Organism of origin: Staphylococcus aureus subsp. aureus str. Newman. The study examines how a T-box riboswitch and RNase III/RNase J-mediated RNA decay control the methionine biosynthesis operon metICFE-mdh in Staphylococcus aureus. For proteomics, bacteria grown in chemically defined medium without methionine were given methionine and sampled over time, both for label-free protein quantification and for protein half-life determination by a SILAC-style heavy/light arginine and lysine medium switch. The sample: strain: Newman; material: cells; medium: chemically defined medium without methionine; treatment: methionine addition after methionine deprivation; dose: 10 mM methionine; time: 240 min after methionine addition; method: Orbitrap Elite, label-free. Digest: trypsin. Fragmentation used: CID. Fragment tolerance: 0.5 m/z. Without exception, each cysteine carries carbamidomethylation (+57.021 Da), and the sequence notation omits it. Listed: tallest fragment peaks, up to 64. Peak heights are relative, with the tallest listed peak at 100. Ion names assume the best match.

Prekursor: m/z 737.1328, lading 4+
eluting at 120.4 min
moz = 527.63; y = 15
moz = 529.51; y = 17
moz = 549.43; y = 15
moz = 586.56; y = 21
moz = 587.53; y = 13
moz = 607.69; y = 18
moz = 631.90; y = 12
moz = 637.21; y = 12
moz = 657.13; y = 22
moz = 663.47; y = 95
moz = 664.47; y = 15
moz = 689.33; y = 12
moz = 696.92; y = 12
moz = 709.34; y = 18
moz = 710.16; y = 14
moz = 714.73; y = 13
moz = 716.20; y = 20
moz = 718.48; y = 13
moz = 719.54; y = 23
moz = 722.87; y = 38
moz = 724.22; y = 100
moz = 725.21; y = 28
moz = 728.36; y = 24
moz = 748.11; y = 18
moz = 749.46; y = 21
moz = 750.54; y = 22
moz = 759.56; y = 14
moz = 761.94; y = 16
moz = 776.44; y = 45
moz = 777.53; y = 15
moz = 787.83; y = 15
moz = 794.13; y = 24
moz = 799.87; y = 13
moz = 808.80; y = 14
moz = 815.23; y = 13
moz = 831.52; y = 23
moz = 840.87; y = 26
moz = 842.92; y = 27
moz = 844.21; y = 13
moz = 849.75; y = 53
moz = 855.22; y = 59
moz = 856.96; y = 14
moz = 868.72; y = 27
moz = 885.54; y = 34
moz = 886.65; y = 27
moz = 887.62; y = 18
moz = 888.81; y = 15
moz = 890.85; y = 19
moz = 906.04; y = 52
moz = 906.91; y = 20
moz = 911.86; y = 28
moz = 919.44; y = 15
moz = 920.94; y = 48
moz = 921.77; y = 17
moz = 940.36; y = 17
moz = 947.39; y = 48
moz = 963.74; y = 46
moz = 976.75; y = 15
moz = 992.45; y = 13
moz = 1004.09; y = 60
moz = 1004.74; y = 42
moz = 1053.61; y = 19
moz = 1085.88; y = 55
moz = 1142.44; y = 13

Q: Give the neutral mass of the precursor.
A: By the relation M = (m/z − 1.00728) × 4, M is 2944.502 Da.

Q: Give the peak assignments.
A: 724.22 b(20)+++; 663.47 y(6)+; 1004.09 b(19)++; 855.22 b(16)++; 1085.88 b(20)++; 849.75 y(23)+++; 920.94 y(25)+++; 947.39 b(18)++; 963.74 y(26)+++; 776.44 y(7)+; 1053.61 y(9)+; 748.11 b(14)++; 777.53 y(7)+ iso1; 664.47 y(6)+ iso1; 549.43 y(5)+; 1142.44 b(21)++

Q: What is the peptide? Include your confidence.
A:
1) GKTLIENAAKEPEIVDLANYINEMGGR, 0.99